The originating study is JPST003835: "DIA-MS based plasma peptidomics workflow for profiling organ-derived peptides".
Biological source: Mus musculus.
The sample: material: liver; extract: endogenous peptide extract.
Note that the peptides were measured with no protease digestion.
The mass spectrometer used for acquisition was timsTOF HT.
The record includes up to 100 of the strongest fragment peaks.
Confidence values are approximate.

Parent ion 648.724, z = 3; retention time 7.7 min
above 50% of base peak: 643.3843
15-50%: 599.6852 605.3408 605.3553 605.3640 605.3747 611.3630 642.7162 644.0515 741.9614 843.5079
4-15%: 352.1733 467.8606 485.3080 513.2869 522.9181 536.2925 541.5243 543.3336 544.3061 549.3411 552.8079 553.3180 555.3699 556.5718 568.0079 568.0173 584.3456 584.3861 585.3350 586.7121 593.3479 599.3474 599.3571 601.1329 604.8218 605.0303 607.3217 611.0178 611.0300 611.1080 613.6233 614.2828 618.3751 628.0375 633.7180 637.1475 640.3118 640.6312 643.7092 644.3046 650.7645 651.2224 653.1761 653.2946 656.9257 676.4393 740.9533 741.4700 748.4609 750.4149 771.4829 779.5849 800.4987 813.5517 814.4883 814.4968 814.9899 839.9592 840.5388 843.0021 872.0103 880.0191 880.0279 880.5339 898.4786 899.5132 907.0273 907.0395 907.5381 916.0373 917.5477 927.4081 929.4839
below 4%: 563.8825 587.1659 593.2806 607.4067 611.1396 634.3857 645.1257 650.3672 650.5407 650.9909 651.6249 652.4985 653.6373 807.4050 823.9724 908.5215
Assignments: 552.8079 [y9^2]; 555.3699 [b9^2]; 642.7162 [parent-H2O^3]; 676.4393 [b11^2]; 740.9533 [b12^2]; 750.4149 [y12-H2O^2]; 814.4883 [b13^2]; 814.9899 [b13^2 13C]; 840.5388 [b7]; 843.0021 [b14^2]; 880.0191 [y14^2]; 907.0273 [b15^2]
Sequence: GKIKRKELRNKEFGQL (confidence 0.90)
Modifications: none
Formula: C86H150N28O23
Bonds covered: 8 of 15
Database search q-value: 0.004
Organism: Mus musculus
Precursor neutral mass: 1943.150 Da